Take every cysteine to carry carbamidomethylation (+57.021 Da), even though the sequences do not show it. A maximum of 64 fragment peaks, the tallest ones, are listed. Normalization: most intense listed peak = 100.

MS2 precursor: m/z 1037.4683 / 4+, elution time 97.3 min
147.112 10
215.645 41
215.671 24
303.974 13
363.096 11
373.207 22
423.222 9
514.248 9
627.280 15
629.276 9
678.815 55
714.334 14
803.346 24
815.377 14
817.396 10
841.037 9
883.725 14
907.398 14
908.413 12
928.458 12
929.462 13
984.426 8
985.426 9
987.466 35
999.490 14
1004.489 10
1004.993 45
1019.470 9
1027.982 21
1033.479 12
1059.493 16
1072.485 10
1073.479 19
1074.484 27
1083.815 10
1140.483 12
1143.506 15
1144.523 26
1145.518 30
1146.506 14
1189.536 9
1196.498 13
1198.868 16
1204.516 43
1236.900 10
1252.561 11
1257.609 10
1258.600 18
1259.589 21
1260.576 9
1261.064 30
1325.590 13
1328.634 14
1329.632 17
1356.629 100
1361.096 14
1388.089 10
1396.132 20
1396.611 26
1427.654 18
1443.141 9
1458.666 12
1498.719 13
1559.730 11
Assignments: y1 (147.11) | y3 (373.21) | y8 (1059.49) | y10 (1259.59) | y11 (1356.63) | y11^2 (678.82) | y12 (1427.65) | y12^2 (714.33) | y13 (1498.72) | y36^3 (1329.63) | b3 (363.10) | b21^2 (1140.48) | b22^2 (1204.52) | b22^3 (803.35) | b23^2 (1261.06) | b23^3 (841.04) | b24^3 (883.73) | b25^3 (907.40) | b26^2 (1396.13) | b23-17^2 (1252.56)
Leading candidate: CSDYDSDGSHDLIGTFHTSLAQLQAAPAEFECIHPEK
ID confidence: probable
Modified residues: only the fixed ones
Monoisotopic mass: 4145.8371 Da
Share of listed intensity explained: 41%
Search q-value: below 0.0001
Protein: Copine-1 (CPNE1, Q08DB4)
Protein's organism: Bos taurus
Stretches of unproven order: S2-D3, Y4-A21, A28-E29, F30-H34, P35-E36
Probable second peptide in the scan: VPSTETEALASNLMGM[+15.9949]FEK [z=2] - y3 (423.22) | b5 (514.25) | y5 (627.28) | b8 (815.38) | y9 (1072.49)

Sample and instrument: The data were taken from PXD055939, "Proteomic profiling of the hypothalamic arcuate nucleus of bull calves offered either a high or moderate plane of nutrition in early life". Sample: Bos taurus. The sample: material: hypothalamic arcuate nucleus. Digestion was done with trypsin. Tandem mass spectra were obtained on Q Exactive HF by means of HCD fragmentation.